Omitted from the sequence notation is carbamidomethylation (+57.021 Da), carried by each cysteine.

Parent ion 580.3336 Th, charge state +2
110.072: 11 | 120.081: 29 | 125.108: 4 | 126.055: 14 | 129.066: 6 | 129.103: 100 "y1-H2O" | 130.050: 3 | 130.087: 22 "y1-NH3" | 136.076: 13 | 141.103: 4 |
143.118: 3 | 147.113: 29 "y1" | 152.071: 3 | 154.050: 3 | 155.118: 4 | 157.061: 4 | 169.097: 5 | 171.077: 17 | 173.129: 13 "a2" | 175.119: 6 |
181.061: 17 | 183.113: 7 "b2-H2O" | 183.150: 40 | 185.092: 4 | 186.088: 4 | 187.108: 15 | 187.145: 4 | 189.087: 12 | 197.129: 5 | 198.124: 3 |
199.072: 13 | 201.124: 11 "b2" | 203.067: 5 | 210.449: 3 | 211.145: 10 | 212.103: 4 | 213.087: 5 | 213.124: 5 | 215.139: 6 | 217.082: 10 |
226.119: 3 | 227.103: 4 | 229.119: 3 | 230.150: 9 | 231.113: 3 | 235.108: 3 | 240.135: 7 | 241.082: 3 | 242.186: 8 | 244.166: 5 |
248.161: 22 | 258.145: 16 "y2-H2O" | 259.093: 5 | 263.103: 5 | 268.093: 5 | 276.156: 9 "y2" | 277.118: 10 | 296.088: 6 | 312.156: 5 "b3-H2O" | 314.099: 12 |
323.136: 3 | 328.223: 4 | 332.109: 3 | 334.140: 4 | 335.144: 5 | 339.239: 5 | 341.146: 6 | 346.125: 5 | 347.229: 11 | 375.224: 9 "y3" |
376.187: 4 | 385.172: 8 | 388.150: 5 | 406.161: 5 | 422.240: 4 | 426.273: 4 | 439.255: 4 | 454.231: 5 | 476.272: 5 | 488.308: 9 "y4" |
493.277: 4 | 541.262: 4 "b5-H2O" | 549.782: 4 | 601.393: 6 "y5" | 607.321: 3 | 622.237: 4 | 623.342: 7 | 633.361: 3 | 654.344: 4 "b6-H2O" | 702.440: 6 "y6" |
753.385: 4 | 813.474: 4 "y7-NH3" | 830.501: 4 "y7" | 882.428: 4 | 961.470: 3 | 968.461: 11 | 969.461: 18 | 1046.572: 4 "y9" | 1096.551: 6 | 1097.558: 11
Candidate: LSEQTLLVEK (99%)
Chemical formula: C51H90N12O18; Error: +2.6 ppm; Intensity explained: 31%; Source protein: Ciliary rootlet coiled-coil protein 2 (Crocc2, F6XLV1); Position in protein: 311-320; Observed mass: 1158.653 Da
Likely also present: ESDVPLKSEEFEVTK, 3+, precursor 579.63. Ions: 217.082 (b2), 248.161 (y2), 332.109 (b3), 347.229 (y3), 476.272 (y4), 623.342 (y5), 968.461 (y8), 1096.551 (y9)

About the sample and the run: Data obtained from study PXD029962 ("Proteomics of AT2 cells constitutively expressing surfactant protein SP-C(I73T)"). This one is from Mus musculus. Proteolysis: trypsin. Data were collected with HCD fragmentation on Q Exactive HF.